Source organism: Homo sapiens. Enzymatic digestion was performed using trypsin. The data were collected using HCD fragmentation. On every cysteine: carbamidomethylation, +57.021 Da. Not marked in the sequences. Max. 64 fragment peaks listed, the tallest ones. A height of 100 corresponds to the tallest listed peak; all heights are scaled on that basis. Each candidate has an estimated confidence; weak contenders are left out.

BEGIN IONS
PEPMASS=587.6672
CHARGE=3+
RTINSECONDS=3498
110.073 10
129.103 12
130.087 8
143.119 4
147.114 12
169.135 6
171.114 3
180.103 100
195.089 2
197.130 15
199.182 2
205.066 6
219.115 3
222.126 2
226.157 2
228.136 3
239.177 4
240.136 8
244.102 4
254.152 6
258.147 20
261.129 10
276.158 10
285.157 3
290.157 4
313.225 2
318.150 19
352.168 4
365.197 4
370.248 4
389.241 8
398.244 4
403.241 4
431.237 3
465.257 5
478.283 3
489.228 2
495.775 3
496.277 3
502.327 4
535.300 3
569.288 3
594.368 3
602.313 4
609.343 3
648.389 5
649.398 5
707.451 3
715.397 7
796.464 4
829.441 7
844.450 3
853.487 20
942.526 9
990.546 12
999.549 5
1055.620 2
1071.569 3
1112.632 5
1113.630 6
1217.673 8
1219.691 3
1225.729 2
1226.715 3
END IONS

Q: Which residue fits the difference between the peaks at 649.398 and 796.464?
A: The observed gap, 147.066, agrees with the residue mass of phenylalanine (F), 147.068.

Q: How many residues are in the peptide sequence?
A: Its length is 16 residues.

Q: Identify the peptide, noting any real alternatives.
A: LM(+15.99)GLIGGIHGFFLIEK - very high, 99%

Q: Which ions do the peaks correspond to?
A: {"y2-H2O": 258.147, "y7": 853.487, "b3": 318.150, "b2-CH4SO": 197.130, "y1": 147.114, "y8": 990.546, "y1-H2O": 129.103, "y2": 276.158, "Imm-H": 110.073, "b2": 261.129, "y1-NH3": 130.087, "y11": 1217.673, "y3": 389.241, "b3-CH4SO": 254.152, "y5": 649.398, "int GFF": 352.168, "a4": 403.241, "a3": 290.157, "y4": 502.327, "int GGIH": 365.197, "y6": 796.464, "int IGG": 228.136, "b8-CH4SO": 707.451, "y8++ iso1": 496.277, "b7-CH4SO": 594.368, "y11++": 609.343, "b4": 431.237, "y8++": 495.775, "int HGFF": 489.228}

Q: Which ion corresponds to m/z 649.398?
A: m/z 649.398 is due to y5, that is, the last 5 residues (FLIEK), charge 1+.

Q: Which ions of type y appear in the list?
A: y1, y2, y3, y4, y5, y6, y7, y8 and y11.

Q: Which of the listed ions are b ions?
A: b2, b3 and b4.

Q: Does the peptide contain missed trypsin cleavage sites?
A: None were missed.